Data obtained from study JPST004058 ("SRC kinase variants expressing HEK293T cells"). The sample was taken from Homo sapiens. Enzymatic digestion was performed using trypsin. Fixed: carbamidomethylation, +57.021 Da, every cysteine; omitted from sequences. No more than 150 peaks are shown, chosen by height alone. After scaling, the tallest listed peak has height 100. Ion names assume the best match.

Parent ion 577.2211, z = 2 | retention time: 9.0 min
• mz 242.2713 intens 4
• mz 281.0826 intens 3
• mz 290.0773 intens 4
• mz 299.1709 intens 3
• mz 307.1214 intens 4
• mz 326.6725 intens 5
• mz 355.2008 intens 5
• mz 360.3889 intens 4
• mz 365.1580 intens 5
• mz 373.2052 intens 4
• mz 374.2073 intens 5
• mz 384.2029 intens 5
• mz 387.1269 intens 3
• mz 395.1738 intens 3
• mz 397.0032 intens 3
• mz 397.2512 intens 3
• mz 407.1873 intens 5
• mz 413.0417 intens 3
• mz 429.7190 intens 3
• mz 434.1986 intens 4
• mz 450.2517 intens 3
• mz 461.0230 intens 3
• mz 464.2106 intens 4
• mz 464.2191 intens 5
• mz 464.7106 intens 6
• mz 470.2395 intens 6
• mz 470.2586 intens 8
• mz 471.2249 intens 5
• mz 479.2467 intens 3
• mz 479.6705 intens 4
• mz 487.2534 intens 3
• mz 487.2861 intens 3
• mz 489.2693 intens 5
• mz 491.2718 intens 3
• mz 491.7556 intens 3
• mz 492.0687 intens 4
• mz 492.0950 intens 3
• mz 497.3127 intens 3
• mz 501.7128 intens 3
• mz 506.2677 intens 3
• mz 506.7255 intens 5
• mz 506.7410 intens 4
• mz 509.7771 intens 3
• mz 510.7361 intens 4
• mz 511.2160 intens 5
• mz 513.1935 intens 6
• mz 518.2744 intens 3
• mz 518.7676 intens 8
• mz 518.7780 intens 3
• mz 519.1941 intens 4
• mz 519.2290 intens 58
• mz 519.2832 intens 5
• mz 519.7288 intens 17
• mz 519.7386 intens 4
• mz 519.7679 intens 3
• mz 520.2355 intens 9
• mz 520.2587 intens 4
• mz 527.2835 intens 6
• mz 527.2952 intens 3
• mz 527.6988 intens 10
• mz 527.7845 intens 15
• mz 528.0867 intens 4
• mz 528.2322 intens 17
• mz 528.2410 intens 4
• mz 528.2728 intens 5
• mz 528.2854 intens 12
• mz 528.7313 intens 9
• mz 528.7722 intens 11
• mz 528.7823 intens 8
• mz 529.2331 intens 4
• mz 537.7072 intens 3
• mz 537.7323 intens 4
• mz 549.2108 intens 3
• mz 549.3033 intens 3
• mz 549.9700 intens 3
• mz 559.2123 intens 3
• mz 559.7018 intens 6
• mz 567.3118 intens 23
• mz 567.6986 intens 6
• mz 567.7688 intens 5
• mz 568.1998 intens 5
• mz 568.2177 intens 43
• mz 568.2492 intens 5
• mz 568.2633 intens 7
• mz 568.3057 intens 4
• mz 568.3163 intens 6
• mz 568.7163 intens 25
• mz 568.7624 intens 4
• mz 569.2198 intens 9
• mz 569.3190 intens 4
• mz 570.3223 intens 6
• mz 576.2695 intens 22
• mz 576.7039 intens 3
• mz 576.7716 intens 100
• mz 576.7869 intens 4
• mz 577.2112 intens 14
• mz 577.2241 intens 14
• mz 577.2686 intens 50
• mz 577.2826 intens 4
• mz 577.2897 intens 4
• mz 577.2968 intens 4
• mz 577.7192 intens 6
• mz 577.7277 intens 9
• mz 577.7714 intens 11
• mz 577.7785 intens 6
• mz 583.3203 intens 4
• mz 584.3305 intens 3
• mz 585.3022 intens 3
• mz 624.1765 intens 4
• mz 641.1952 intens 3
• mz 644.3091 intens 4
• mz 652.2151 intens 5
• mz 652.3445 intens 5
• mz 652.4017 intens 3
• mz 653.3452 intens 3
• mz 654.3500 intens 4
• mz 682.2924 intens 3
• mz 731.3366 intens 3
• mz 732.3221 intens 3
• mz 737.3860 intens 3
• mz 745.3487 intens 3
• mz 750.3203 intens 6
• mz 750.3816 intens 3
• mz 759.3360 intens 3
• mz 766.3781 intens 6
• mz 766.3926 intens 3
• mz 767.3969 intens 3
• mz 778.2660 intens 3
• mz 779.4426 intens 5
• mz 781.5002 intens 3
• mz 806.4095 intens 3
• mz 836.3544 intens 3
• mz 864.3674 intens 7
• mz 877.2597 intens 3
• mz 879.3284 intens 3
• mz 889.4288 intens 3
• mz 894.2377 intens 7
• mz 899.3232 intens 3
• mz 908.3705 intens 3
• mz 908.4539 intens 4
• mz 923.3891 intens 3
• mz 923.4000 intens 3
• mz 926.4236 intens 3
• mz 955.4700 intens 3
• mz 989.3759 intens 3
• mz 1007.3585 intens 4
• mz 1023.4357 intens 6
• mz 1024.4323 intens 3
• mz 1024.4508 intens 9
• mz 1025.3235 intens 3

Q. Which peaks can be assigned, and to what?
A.
y3 +HIK	397.25
y5 +AD	583.32
y6 +S(ph)	750.32
y7 +N	864.37
b2 +EC	290.08
b7	894.24
y6-H3PO4	652.34
y6-H2O	732.32
y6-H3PO4^2	326.67
y7-H3PO4	766.38
y8-H3PO4	926.42
y8-NH3	1007.36
prec-H3PO4^2	528.23
prec-H2O^2	568.22
y6-H3PO4 M+1	653.35

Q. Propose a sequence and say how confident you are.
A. ECNS(ph)ADHIK [firm]

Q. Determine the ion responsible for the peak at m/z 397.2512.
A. m/z 397.2512 = y3; the last 3 residues (HIK), charge 1+.